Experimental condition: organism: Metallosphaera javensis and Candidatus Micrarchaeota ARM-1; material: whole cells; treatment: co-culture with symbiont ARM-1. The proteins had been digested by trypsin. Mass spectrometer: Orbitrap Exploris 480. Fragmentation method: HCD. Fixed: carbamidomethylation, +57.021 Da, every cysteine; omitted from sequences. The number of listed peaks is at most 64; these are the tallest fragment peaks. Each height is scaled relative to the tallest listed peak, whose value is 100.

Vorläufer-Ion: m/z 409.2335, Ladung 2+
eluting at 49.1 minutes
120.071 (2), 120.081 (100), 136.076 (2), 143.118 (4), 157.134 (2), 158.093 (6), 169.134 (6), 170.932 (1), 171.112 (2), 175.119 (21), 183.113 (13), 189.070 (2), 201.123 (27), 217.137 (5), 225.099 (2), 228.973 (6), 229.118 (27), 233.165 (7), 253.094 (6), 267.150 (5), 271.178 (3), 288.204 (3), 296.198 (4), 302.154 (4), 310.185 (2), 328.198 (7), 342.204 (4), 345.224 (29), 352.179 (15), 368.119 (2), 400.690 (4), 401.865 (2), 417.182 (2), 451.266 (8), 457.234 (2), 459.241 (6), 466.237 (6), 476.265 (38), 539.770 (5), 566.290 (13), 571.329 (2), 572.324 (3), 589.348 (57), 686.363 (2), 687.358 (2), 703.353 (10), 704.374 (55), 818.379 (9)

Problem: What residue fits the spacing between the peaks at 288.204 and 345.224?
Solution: Difference 57.020, in line with glycine (G) (residue mass 57.021).

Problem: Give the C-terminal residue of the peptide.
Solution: Arginine, i.e. R.

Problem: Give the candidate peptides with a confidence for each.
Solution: LDLMGIR, 99%

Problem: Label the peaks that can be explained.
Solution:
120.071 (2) n/a, 120.081 (100) n/a, 136.076 (2) n/a, 143.118 (4) int(GI-CO), 157.134 (2) n/a, 158.093 (6) y1-NH3+, 169.134 (6) n/a, 170.932 (1) n/a, 171.112 (2) int(GI), 175.119 (21) y1+, 183.113 (13) n/a, 189.070 (2) int(MG), 201.123 (27) a2+, 217.137 (5) n/a, 225.099 (2) n/a, 228.973 (6) n/a, 229.118 (27) b2+, 233.165 (7) n/a, 253.094 (6) n/a, 267.150 (5) n/a, 271.178 (3) y2-NH3+, 288.204 (3) y2+, 296.198 (4) n/a, 302.154 (4) int(LMG), 310.185 (2) n/a, 328.198 (7) y3-NH3+, 342.204 (4) b3+, 345.224 (29) y3+, 352.179 (15) n/a, 368.119 (2) n/a, 400.690 (4) n/a, 401.865 (2) n/a, 417.182 (2) int(DLMG), 451.266 (8) n/a, 457.234 (2) n/a, 459.241 (6) y4-NH3+, 466.237 (6) n/a, 476.265 (38) y4+, 539.770 (5) n/a, 566.290 (13) n/a, 571.329 (2) n/a, 572.324 (3) y5-NH3+, 589.348 (57) y5+, 686.363 (2) y6-H2O+, 687.358 (2) n/a, 703.353 (10) n/a, 704.374 (55) y6+, 818.379 (9) n/a
Probably co-isolated: FFLDHDYLR (3+, m/z 409.20): 451.266 is y3+ | 566.290 is y4+ | 703.353 is y5+ | 818.379 is y6+